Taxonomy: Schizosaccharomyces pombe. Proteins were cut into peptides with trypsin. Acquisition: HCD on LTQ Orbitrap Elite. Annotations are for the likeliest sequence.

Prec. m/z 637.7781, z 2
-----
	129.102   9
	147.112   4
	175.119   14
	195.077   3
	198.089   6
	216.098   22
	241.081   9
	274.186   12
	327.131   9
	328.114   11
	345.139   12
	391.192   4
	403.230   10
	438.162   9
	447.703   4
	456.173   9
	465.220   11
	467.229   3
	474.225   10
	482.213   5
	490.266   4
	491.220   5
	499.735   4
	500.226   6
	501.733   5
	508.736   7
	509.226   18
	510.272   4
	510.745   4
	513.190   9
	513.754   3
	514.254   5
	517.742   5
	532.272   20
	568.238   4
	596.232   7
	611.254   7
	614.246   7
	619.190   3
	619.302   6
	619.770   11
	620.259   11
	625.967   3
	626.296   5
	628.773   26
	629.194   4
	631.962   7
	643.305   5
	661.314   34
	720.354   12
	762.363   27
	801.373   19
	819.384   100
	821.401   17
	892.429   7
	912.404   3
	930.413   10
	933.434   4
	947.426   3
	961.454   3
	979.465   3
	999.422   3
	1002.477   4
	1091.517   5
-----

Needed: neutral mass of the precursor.
It is 1273.542 Da, since (m/z − 1.00728) × 2 gives that value.

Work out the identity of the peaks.
mz,ion
175.119,y(1)
274.186,y(2)
403.230,y(3)
532.272,y(4)
661.314,y(5)
762.363,y(6)
819.384,y(7)
474.225,y(8)^2
517.742,y(9)^2
241.081,b(2)
328.114,b(3)
456.173,b(4)
513.190,b(5)
614.246,b(6)
643.305,y(5)-H2O
801.373,y(7)-H2O
930.413,y(8)-NH3
465.220,y(8)-H2O^2
508.736,y(9)-H2O^2
509.226,y(9)-NH3^2
438.162,b(4)-H2O
596.232,b(6)-H2O
628.773,parent-H2O^2
198.089,internal SQ-H2O
216.098,internal SQ
327.131,internal ESQ-H2O
345.139,internal ESQ

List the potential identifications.
[-17.0265]-QESQGTEEEVR (prob. 0.99)

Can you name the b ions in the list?
b2, b3, b4, b5 and b6.

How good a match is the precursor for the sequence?
That is an error of -0.5 ppm, since the calculated m/z is 637.7784.